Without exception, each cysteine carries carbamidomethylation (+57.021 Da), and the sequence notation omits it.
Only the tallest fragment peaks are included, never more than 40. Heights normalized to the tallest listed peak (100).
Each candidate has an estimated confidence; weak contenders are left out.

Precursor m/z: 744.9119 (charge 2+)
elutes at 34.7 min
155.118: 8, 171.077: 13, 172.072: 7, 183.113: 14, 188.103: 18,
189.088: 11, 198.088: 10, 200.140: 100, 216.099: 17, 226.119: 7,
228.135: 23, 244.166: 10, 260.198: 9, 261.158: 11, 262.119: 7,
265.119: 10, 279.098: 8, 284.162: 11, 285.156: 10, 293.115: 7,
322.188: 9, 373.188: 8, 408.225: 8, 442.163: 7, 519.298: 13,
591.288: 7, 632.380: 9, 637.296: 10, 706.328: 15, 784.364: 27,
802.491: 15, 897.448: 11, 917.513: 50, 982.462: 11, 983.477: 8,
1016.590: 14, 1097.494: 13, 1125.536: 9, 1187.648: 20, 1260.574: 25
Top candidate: STIGNVN[Deamidated]GIICVLK, high, 99%
Modifications: deamidation on N7
Formula: C64H113N17O21S
Error: +5.0 ppm
Cleavages seen: 8 of 13
Measured neutral mass: 1487.809 Da
What each peak is: 171.077: b2-H2O; 189.088: b2; 260.198: y2; 284.162: b3-H2O; 285.156: int. IGN; 519.298: y4; 632.380: y5; 802.491: y7; 917.513: y8; 1016.590: y9; 1187.648: y11

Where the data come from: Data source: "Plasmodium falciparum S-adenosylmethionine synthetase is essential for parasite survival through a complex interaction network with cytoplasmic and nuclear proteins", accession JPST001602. Conditions of this sample: organism: Plasmodium falciparum; strain: NF54; extract: streptavidin pull-down of biotinylated proteins; method: nanoLC-MS/MS Orbitrap Exploris 480 DDA positive mode. Digestion of the proteins employed trypsin. Ions fragmented via HCD.